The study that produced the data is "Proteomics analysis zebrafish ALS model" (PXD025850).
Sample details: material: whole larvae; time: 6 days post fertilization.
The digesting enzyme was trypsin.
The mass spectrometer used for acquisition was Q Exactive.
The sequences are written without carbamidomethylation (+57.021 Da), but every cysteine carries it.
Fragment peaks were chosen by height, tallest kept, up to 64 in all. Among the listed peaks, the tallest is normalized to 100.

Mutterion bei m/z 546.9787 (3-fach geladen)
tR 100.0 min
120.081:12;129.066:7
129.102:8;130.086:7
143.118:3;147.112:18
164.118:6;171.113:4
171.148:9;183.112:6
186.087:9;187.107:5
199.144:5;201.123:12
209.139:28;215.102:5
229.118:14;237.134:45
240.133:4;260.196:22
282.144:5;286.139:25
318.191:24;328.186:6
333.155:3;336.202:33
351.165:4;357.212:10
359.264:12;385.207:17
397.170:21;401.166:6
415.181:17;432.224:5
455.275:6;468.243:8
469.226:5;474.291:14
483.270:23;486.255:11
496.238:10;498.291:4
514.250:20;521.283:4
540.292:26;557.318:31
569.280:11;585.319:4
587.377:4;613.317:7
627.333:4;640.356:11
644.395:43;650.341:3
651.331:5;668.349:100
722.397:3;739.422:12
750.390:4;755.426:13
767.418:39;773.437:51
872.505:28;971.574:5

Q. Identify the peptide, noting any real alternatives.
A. HVVFGQVVEGLDVIK
Est. probability: 99%

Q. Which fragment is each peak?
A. b6 = 668.349, y7 = 773.437, b2 = 237.134, y6 = 644.395, b7 = 767.418, b3 = 336.202, y8 = 872.505, a2 = 209.139, b5 = 540.292, int VEG = 286.139, b3-H2O = 318.191, b4 = 483.270, y2 = 260.196, y1 = 147.112, int EGLD = 415.181, int VVEG = 385.207, int VE = 229.118, y4 = 474.291, y7-H2O = 755.426, immonium F = 120.081, int VE-CO = 201.123, a7 = 739.422, y3 = 359.264, a6 = 640.356, int VV-CO = 171.148, int GQ = 186.087, y1-H2O = 129.102, y1-NH3 = 130.086, int VVE = 328.186, a4 = 455.275, int DV-CO = 187.107, int DV = 215.102, y9 = 971.574, int VFGQ = 432.224, int VV = 199.144, y5 = 587.377, int GL = 171.113, b7-NH3 = 750.390, int GL-CO = 143.118, int FGQ = 333.155, b6-H2O = 650.341

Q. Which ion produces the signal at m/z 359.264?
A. The peak at m/z 359.264 is y3: the last 3 residues (VIK), charge 1+.